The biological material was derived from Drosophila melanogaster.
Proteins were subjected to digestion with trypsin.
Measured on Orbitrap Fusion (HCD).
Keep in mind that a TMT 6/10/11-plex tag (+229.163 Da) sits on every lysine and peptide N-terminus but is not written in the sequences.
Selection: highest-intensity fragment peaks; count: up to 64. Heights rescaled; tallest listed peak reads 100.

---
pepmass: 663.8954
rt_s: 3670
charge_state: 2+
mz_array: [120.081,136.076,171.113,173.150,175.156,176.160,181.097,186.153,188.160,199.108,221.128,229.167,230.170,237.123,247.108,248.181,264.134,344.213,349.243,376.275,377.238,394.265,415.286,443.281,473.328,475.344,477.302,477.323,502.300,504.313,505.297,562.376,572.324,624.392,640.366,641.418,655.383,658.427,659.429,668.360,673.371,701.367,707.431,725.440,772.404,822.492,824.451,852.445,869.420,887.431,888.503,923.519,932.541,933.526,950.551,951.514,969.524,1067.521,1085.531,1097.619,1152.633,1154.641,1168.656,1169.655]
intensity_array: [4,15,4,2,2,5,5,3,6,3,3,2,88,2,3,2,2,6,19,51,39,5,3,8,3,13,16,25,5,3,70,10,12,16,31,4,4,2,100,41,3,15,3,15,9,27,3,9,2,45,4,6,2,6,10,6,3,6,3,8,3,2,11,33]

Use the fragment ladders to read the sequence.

Precursor m/z 663.8954 at 2+ works out to 1325.776 Da neutral mass.

From the C-terminus, the y series, with water plus one proton (19.018) as its origin:
y1 376.275: +357.257 = K(+229.16)
y2 475.344: +99.069 = V
y3 562.376: +87.032 = S
y4 659.429: +97.053 = P
y5 822.492: +163.063 = Y
y6 950.551: +128.059 = Q
Step from the last y ion to MH+: 376.23 = F with the terminal +229.16

b ions read from the N-terminal end; the starting point is a proton (1.007):
b1 377.238: +376.231 = F with the terminal +229.16
b2 505.297: +128.059 = Q
b3 668.360: +163.063 = Y
b5 852.445: +184.085 = a mass that would fit P + S
b6 951.514: +99.069 = V
Gap between the last b ion and the whole peptide (MH+, less water): 357.26 = K(+229.16)

Result: FQYPSVK, 1325.775 Da (calculated).

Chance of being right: 0.99
Ion assignments: y1 = 376.28, y2 = 475.34, y3 = 562.38, y4 = 659.43, y5 = 822.49, y6 = 950.55, b1 = 377.24, b2 = 505.30, b3 = 668.36, b5 = 852.45, b6 = 951.51, y4-H2O = 641.42, y6-H2O = 932.54, y6-NH3 = 933.53, a1 = 349.24, a2 = 477.30, a3 = 640.37, a5 = 824.45, a6 = 923.52, precursor-NH3++ = 655.38, Imm-F = 120.08, Imm-Y = 136.08, whole tag = 230.17